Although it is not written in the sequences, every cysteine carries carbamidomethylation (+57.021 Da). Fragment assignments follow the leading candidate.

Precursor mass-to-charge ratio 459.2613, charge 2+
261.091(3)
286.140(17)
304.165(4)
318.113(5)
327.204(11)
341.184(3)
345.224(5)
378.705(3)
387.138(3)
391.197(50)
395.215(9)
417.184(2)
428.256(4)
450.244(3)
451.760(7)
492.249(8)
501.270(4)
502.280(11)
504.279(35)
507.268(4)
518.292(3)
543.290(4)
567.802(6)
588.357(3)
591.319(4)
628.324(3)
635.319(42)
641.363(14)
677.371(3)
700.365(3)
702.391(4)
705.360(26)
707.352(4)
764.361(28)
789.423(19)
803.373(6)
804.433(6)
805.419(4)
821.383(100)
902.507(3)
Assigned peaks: 327.204 = b3; 391.197 = y3; 492.249 = y4; 591.319 = y5; 641.363 = y6-64; 705.360 = y6; 804.433 = y7
Candidate: LVNVTPM[Oxidation]K (confidence 99%)
Matched intensity: 25% | Protein's organism: Myxococcus xanthus | Measured neutral mass: 916.508 Da

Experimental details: Material from Myxococcus xanthus DK 1622 was analysed. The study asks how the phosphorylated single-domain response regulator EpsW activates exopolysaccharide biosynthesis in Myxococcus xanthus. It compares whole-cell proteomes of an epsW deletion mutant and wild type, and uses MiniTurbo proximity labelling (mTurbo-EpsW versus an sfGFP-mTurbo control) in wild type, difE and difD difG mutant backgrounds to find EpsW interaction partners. Experimental condition: strain: DK1622 background; material: cells. Proteins were digested with trypsin. MS instrument: Orbitrap Exploris 480 | fragmentation: HCD.